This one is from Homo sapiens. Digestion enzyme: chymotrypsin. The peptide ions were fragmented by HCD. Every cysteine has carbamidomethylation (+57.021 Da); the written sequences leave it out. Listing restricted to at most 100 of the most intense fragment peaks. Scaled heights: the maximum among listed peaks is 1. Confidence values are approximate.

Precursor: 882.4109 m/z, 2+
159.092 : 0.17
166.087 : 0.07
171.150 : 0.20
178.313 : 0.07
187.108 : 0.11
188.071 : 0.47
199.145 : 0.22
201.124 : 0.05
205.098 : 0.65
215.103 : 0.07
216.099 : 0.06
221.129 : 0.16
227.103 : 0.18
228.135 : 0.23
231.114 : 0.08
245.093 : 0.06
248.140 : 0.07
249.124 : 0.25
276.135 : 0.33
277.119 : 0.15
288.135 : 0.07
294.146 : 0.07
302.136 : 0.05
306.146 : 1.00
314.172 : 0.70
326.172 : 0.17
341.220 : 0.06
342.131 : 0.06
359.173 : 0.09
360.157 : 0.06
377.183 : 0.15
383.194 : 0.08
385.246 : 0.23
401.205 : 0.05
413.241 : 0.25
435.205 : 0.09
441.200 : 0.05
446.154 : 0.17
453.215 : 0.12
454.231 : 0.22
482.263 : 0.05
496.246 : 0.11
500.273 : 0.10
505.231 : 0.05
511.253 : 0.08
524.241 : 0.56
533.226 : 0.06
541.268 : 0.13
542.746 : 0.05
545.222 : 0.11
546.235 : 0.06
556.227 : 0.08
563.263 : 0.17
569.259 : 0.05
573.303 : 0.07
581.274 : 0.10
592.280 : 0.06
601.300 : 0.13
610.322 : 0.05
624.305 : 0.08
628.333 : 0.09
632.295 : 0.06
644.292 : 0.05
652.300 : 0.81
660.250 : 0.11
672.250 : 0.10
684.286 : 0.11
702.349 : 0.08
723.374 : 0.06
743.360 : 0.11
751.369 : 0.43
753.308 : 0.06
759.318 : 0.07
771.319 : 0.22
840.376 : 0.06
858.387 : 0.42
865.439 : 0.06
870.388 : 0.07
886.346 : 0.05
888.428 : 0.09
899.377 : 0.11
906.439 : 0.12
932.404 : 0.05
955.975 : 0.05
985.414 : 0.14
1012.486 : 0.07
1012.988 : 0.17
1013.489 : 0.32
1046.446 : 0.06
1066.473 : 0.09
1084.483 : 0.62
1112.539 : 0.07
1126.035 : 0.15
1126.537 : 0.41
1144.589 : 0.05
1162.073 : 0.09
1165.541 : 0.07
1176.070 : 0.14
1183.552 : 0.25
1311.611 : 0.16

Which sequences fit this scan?
VVDVSQDDPEVQFTW
Assignment confidence: 0.99

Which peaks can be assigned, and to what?
159.092 -> immonium W, 171.150 -> a2, 199.145 -> b2, 205.098 -> y1, 288.135 -> y2-H2O, 302.136 -> int DVS, 306.146 -> y2, 314.172 -> b3, 326.172 -> int PEV, 342.131 -> int DPE, 359.173 -> int QFT-H2O, 377.183 -> int QFT, 385.246 -> a4, 401.205 -> int VDVS, 413.241 -> b4, 435.205 -> y3-H2O, 441.200 -> int DPEV, 446.154 -> int SQDD, 453.215 -> y3, 454.231 -> int PEVQ, 482.263 -> b5-H2O, 500.273 -> b5, 563.263 -> y4-H2O, 581.274 -> y4, 601.300 -> int PEVQF, 610.322 -> b6-H2O, 628.333 -> b6, 702.349 -> int PEVQFT, 743.360 -> b7, 840.376 -> b8-H2O, 858.387 -> b8, 888.428 -> y7-H2O, 906.439 -> y7, 1066.473 -> b10-H2O, 1084.483 -> b10, 1165.541 -> b11-H2O, 1183.552 -> b11, 1311.611 -> b12

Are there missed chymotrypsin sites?
1, after F13.